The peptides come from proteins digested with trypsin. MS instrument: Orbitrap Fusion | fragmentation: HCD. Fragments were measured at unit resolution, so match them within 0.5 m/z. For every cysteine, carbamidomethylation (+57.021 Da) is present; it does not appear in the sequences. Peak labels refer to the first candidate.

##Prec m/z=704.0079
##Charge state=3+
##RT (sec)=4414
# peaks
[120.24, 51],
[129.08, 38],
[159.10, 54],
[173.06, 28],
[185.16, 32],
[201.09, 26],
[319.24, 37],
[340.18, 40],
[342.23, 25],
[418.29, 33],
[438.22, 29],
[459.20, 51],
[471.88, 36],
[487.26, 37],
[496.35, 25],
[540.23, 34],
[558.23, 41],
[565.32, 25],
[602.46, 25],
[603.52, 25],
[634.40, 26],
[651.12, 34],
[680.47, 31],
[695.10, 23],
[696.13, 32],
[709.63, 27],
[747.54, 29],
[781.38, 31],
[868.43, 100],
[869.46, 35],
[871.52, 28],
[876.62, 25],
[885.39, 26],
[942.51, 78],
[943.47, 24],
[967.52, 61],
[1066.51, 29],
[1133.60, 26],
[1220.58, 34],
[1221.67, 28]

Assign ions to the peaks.
319.24 = y(3), 418.29 = y(4), 565.32 = y(5), 680.47 = y(6), 781.38 = y(7), 868.43 = y(8), 967.52 = y(9), 1066.51 = y(10), 340.18 = b(3), 487.26 = b(4), 120.24 = Imm-F, 869.46 = y(8) isotope

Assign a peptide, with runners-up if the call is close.
  (-17.03)-QIDFVNSQEVVSTDFVGSR - 99%

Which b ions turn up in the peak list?
b3 and b4.

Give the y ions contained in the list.
y3, y4, y5, y6, y7, y8, y9 and y10.